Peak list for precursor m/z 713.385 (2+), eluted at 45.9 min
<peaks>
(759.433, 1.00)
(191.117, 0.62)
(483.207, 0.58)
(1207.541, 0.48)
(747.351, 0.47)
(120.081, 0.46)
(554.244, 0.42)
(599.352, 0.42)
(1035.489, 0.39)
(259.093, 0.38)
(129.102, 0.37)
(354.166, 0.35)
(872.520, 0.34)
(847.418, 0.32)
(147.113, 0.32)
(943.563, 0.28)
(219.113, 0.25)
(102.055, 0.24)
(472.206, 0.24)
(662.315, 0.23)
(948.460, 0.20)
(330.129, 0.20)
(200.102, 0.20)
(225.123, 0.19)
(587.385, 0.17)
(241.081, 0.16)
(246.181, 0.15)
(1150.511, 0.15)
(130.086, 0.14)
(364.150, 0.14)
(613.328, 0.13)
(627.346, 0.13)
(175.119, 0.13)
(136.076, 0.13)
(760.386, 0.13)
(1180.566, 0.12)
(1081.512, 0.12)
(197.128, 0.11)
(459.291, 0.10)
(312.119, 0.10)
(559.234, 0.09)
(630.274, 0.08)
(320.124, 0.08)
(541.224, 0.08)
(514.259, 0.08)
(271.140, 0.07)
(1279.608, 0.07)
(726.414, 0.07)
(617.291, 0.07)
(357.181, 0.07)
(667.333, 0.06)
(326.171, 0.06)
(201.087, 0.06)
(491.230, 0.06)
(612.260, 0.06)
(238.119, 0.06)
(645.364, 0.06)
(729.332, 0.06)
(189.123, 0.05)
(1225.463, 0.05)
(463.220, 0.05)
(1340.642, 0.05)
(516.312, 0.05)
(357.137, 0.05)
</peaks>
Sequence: [Glu->pyro-Glu]-ELEEAIGDKNVVK (75%)
Precursor neutral mass: 1424.755 Da
Peak labels: 759.433 is y7+; 483.207 is b4+; 554.244 is b5+; 129.102 is y1-H2O+; 354.166 is b3+; 872.520 is y8+; 147.113 is y1+; 943.563 is y9+; 102.055 is imm. E; 330.129 is EEA internal; 225.123 is b2+; 587.385 is y5+; 246.181 is y2+; 130.086 is y1-NH3+; 1081.512 is b10+; 197.128 is a2+; 459.291 is y4+; 312.119 is EEA-H2O internal; 667.333 is b6+; 326.171 is a3+

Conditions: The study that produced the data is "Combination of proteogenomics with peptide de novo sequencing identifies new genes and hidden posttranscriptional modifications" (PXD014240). Taxonomy: Sordaria macrospora. Sample conditions: strain: R19027 (wild type); genotype: wild type; genome: PRJNA391581; material: mycelium; time: 7 days; medium: BMM liquid medium; method: trypsin digestion, pH 8. Protease: trypsin.